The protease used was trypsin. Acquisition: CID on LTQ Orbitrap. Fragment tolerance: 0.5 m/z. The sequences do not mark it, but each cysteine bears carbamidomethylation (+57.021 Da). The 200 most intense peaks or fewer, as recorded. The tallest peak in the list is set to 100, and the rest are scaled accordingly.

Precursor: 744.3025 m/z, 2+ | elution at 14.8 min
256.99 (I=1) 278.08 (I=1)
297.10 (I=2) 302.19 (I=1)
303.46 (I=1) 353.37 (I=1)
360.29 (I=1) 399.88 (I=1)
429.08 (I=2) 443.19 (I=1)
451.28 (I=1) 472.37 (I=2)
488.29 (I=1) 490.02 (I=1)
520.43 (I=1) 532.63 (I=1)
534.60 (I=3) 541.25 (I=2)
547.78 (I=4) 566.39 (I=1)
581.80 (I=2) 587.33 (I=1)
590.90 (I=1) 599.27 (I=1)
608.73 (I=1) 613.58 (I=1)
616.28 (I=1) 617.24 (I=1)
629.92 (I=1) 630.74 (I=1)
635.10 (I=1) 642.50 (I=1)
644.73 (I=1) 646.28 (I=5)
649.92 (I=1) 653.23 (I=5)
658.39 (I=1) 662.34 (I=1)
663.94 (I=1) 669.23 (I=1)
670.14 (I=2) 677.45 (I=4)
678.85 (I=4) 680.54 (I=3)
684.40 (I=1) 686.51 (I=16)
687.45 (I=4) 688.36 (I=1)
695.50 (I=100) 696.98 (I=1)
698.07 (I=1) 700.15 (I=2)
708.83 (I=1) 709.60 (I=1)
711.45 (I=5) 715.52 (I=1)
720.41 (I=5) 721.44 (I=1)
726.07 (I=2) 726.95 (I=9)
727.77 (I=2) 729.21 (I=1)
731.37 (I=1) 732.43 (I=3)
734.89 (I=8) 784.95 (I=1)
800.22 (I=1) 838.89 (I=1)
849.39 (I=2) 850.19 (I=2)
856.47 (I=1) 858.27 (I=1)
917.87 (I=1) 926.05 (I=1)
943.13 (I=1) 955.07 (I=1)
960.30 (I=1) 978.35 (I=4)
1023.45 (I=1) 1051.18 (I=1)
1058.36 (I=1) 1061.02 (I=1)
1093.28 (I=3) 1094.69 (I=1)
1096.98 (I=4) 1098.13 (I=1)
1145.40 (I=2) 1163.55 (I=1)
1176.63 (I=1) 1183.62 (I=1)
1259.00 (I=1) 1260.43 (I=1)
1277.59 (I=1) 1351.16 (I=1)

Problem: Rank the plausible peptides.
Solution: LNS[Phospho]DEEGESSGKR (99%)

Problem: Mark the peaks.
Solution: b3-H3PO4 297.10; b5-H3PO4 541.25; y6-NH3 646.28; y12-H2O^2 678.85; precursor-H3PO4^2 695.50; y7 720.41; y7 iso1 721.44; b7-H3PO4 726.95; b7-H3PO4 iso1 727.77; y9 978.35; y10 1093.28

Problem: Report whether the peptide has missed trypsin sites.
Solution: 1, located after K12.